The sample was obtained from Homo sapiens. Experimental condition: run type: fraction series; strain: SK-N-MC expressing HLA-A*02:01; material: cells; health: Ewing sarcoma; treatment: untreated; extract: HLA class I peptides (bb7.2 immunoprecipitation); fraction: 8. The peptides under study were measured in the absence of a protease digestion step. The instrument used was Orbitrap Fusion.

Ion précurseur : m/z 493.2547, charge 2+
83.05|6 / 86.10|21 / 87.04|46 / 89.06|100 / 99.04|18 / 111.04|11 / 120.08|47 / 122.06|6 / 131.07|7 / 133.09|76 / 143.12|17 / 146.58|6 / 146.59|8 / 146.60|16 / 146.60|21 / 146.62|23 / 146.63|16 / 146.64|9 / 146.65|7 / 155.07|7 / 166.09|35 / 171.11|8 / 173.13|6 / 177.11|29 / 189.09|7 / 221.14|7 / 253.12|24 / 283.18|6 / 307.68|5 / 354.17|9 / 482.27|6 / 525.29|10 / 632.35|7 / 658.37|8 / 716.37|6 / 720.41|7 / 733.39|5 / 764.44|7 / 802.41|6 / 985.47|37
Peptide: GLFNSITSF
Confidence: confident
Mods: none
Monoisotopic mass: 984.4916 Da
Precursor mass error: +3.2 ppm
Explained intensity: 25%
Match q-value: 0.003
Source protein: Proteasome activator complex subunit 4 (PSME4, Q14997)
Neutral mass: 984.495 Da
Annotated peaks:
- 166.09: y(1)
- 253.12: y(2)
- 354.17: y(3)
- 171.11: b(2)
- 733.39: b(7)
- 716.37: b(7)-NH3
- 802.41: b(8)-H2O
- 143.12: a(2)
- 86.10: imm L/I
- 120.08: imm F